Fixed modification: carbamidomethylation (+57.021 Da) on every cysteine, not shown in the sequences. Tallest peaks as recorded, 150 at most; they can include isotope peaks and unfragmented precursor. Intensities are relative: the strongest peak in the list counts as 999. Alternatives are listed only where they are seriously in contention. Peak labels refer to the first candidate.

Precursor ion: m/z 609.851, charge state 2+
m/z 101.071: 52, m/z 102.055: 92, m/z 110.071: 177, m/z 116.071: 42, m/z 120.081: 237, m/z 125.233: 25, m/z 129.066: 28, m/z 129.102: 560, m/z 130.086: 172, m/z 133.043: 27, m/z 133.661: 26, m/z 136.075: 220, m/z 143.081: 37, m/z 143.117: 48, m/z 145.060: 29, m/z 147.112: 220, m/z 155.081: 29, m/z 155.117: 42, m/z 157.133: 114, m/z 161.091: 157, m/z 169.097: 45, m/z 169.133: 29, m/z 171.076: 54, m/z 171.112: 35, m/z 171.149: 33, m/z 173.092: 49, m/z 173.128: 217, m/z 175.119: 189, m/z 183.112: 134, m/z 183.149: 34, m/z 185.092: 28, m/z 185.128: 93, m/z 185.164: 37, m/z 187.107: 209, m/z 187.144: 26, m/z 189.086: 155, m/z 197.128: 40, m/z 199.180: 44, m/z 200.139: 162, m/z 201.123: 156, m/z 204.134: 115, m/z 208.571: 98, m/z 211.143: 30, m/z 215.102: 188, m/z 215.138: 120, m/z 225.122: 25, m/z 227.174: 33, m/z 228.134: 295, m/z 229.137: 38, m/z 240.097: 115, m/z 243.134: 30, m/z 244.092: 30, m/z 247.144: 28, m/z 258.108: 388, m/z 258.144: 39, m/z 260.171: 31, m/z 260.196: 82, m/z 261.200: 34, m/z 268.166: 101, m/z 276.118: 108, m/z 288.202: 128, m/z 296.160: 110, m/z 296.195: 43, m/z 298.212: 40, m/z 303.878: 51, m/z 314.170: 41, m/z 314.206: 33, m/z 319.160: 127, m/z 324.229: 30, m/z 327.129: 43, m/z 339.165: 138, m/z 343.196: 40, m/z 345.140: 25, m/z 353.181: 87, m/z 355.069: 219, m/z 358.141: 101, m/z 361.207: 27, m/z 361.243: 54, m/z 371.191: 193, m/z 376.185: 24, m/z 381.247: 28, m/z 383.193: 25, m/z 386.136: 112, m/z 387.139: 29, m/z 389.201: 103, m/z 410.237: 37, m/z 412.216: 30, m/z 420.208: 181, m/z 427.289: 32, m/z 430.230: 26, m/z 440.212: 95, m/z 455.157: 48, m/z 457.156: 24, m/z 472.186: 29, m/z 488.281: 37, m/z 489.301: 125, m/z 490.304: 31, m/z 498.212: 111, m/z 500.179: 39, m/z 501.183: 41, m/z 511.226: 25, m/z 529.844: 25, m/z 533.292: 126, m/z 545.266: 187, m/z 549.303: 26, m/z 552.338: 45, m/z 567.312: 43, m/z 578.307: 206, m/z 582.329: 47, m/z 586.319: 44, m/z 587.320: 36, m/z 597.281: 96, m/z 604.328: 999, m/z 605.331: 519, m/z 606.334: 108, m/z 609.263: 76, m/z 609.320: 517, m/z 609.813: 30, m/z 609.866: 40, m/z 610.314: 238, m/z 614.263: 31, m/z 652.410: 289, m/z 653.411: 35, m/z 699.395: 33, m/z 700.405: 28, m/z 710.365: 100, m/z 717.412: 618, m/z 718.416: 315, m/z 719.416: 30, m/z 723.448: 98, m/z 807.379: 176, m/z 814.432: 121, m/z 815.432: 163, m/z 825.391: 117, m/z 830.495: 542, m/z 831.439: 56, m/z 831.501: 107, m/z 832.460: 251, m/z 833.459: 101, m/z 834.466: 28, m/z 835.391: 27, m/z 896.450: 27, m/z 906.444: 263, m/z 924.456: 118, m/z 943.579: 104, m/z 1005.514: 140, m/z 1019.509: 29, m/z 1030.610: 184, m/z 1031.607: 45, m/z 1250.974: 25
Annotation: 604.328 y6, 717.412 y7, 129.102 y1-H2O, 830.495 y8, 605.331 y6 M+1, 258.108 b3-H2O, 718.416 y7 M+1, 147.112 y1, 187.107 y2-NH3, 371.191 b4-H2O, 1030.610 y10, 420.208 y4, 130.086 y1-NH3, 161.091 a2, 189.086 b2, 319.160 y3, 533.292 y5, 204.134 y2, 276.118 b3, 606.334 y6 M+2, 831.501 y8 M+1, 943.579 y9, 389.201 b4, 171.076 b2-H2O, 1031.607 y10 M+1, 586.319 y6-H2O, 296.195 int SII-H2O, 298.212 int IIA, 699.395 y7-H2O, 314.206 int SII, 427.289 int SIII, 719.416 y7 M+2, 361.207 a4
Rank 1: TSSIIIALTDGK (very strong)
Chemical formula: C53H95N13O19
Bond coverage: 10 of 11
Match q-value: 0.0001
Protein: Anthrax toxin receptor 2 (ANTXR2, P58335)
Order not fixed by the main ion series: T1-S2

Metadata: Sample from Homo sapiens. Tissue homogenized, TCA precipitated, reduced/alkylated, Lys-C/trypsin in-solution digest, C18 SepPak desalting, high-pH reversed-phase prefractionation into 12 fractions; nano-LC C18 1 h gradient, Q Exactive HF, positive ESI, data-dependent Top12 HCD. Sample details: material: right atrium biopsy; clinical group: mitral valve regurgitation; fraction: 12. Protein digestion was performed with trypsin. For these spectra the fragmentation method was HCD.